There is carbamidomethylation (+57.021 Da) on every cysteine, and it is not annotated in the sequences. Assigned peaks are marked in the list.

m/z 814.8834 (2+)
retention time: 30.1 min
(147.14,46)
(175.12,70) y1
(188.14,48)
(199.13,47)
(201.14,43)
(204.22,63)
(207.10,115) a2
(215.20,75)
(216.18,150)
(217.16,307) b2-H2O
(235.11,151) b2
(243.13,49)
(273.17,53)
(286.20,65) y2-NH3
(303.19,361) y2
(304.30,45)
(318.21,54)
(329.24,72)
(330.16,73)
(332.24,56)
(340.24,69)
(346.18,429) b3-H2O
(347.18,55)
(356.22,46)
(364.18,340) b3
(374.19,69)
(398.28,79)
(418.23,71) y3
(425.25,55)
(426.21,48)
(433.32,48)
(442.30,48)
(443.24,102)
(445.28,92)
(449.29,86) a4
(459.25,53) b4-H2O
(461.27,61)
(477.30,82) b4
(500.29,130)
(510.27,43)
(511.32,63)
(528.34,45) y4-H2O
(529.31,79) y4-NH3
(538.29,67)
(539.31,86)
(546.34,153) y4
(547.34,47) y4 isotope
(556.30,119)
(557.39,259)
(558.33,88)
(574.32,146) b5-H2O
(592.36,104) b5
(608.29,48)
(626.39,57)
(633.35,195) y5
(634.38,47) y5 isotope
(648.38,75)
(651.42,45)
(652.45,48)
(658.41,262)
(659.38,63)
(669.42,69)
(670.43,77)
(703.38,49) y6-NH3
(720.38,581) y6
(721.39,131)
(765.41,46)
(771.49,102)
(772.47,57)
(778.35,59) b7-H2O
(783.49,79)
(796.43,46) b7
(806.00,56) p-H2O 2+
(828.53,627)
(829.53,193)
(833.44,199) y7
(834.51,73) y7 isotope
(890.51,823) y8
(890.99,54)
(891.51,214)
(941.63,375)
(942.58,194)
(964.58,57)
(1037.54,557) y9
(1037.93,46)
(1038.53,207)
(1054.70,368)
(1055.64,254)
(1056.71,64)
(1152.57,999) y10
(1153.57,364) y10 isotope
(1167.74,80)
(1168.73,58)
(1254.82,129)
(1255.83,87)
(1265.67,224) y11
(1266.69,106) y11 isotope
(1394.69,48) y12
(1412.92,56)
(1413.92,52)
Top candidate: FSEIDFGLSSQDQR 0.99
Monoisotopic mass: 1627.7478 Da
Precursor mass error: +2.7 ppm
Intensity explained: 51%
Bond coverage: 12 of 13
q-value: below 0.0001
Source protein: Blue (type 1) copper domain-containing protein (Nmar_0004, A9A4Z5)
Residues: 48-61
Species: Nitrosopumilus maritimus
Precursor neutral mass: 1627.752 Da
Order not fixed by the main ion series: F1-S2

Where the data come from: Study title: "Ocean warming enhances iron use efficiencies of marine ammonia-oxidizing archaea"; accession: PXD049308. Derived from Nitrosopumilus maritimus SCM1. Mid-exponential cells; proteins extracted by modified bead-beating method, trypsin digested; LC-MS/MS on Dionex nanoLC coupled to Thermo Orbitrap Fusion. Conditions of this sample: strain: SCM1; material: whole cells; medium: trace metal clean medium with 1 mM ammonia. Digestion: trypsin. The peptides were measured on Orbitrap Fusion. Fragments were measured at unit resolution, so match them within 0.5 m/z.